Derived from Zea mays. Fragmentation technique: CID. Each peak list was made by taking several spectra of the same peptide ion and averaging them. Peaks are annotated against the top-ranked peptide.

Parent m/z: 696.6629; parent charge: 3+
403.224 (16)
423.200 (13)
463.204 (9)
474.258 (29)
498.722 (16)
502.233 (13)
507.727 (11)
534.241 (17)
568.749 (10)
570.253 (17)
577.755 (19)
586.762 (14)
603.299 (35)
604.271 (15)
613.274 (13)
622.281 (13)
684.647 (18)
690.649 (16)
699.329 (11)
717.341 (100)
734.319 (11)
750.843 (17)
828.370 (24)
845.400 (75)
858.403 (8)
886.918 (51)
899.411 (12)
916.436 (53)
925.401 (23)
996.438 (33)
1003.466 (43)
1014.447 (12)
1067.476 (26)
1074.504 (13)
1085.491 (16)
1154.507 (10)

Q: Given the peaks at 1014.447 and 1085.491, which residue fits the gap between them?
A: The difference is 71.044, which corresponds to alanine (A), residue mass 71.037.

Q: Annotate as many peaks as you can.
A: {"403.224": "y(3) +IDR", "474.258": "y(4) +A", "603.299": "y(5) +E", "717.341": "y(6) +N", "845.400": "y(7) +Q", "423.200": "y(7)^2", "916.436": "y(8) +A", "1003.466": "y(9) +S", "502.233": "y(9)^2", "1074.504": "y(10) +A", "750.843": "y(16)^2", "858.403": "y(18)^2 +SK", "886.918": "y(19)^2 +G", "1014.447": "b(11)", "507.727": "b(11)^2", "1085.491": "b(12) +A", "586.762": "b(13)^2 +S", "622.281": "b(14)^2 +A", "699.329": "y(6)-18", "828.370": "y(7)-17", "899.411": "y(8)-17", "570.253": "b(5)-18", "925.401": "b(10)-18", "463.204": "b(10)-18^2", "996.438": "b(11)-18", "498.722": "b(11)-18^2", "1067.476": "b(12)-18", "534.241": "b(12)-18^2", "1154.507": "b(13)-18", "577.755": "b(13)-18^2", "613.274": "b(14)-18^2", "734.319": "b(16)-18^2", "690.649": "precursor-18^3"}

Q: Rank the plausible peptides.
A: EWGSKPGSGGAASAQNEAIDR
P(correct): 99%